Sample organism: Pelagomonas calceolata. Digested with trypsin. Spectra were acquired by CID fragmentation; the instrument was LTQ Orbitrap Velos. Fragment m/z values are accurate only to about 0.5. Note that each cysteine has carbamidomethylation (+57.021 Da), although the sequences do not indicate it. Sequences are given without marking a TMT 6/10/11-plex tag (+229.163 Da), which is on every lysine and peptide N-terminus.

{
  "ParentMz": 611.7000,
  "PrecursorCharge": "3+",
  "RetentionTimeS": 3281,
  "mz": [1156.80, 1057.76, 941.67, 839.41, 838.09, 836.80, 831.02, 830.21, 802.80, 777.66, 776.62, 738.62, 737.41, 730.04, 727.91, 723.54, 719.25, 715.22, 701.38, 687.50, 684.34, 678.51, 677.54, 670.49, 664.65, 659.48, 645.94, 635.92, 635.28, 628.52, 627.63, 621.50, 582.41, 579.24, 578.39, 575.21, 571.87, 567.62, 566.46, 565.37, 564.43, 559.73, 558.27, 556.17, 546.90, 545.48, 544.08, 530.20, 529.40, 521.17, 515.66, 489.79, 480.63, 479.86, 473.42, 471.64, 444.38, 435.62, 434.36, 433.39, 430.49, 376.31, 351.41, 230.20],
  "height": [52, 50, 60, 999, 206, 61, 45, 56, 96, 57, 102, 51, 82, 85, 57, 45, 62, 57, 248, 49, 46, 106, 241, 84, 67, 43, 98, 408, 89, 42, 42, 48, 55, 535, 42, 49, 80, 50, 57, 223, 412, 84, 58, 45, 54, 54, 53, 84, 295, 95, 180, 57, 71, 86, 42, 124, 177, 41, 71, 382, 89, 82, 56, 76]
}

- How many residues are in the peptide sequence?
  Peptide length = 13 residues.

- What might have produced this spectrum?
  MALRGEAVVLMGK [0.99]

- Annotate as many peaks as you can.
  579.24  b9²⁺
564.43  y3
433.39  y2
529.40  b8²⁺ or y8-H2O²⁺
677.54  y4
444.38  b6²⁺
678.51  y4 13C
776.62  y5
430.49  y10³⁺
635.28  b10²⁺
479.86  b7²⁺
737.41  y12²⁺
376.31  y1
434.36  y2 13C
777.66  y5 13C
351.41  b4²⁺
545.48  b3
1156.80  b9
659.48  y4-H2O

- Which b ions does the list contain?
  b3, b4, b6, b7, b9 and b10.